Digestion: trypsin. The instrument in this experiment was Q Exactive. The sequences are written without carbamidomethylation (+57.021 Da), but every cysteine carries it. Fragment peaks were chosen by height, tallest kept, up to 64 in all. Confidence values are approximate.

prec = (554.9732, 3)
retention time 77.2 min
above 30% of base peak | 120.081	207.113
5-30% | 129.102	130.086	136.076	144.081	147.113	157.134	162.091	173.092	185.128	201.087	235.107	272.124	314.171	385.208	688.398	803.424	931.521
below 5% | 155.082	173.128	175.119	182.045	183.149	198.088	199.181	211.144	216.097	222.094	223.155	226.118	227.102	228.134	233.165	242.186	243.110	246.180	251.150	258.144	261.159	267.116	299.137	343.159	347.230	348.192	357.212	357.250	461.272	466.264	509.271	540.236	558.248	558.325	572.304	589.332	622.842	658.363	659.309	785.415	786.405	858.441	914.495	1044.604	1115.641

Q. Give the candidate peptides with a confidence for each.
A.
* SFLAEAIKDVQNTVK 0.99

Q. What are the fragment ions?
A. y1 +K at 147.113 | y2 +V at 246.180 | y3 +T at 347.230 | y4 +N at 461.272 | y5 +Q at 589.332 | y6 +V at 688.398 | y7 +D at 803.424 | y8 +K at 931.521 | y8^2 at 466.264 | y9 +I at 1044.604 | y10 +A at 1115.641 | y10^2 at 558.325 | y11^2 +E at 622.842 | y12^2 +A at 658.363 | b2 +SF at 235.107 | b3 +L at 348.192 | y1-H2O at 129.102 | y1-NH3 at 130.086 | y5-NH3 at 572.304 | y7-H2O at 785.415 | y7-NH3 at 786.405 | y8-NH3 at 914.495 | a2 at 207.113 | internal LA-CO at 157.134 | internal AE-CO at 173.092 | internal LA at 185.128 | internal NT-H2O at 198.088 | internal AE at 201.087 | internal NT at 216.097 | internal VQ at 228.134 | internal FL-CO at 233.165 | internal IK at 242.186 | internal QN at 243.110 | internal FL at 261.159 | internal AEA at 272.124 | internal LAE at 314.171 | internal DVQ at 343.159 | internal IKD at 357.212 | internal LAEA at 385.208 | F immonium at 120.081